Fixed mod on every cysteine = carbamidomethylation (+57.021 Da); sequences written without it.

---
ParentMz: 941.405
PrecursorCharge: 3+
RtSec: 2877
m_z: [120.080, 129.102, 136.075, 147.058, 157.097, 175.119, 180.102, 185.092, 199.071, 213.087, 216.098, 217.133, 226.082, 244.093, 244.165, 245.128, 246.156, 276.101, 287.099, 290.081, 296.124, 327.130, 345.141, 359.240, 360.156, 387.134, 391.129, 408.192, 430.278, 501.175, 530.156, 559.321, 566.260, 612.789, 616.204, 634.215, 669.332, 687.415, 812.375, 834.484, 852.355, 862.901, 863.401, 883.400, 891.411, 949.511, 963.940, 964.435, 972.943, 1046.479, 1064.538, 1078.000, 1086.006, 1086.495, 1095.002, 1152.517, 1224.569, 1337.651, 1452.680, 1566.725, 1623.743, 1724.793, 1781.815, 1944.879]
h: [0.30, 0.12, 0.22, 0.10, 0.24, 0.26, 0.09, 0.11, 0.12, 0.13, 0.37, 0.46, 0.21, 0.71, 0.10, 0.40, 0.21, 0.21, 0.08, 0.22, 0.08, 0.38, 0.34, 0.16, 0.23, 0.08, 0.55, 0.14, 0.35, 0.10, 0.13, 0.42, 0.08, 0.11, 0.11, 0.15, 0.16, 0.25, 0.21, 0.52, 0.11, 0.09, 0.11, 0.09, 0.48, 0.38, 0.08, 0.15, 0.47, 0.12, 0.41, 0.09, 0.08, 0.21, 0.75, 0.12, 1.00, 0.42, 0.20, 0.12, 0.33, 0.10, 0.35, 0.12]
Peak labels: nothing assigned
Hits: unidentified

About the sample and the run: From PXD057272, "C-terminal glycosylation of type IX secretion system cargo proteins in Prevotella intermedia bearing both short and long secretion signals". Source species: Prevotella intermedia ATCC 25611 = DSM 20706. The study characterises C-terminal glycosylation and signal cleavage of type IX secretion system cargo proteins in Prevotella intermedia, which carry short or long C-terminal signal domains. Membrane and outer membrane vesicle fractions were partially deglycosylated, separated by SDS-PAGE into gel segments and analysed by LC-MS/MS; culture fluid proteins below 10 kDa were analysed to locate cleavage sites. Conditions of this sample: strain: ATCC 25611; medium: brain-heart infusion and tryptic soy broth with hemin, vitamin K and cysteine; time: 24 h growth. Digestion was done with trypsin. Instrument: Orbitrap Fusion Lumos.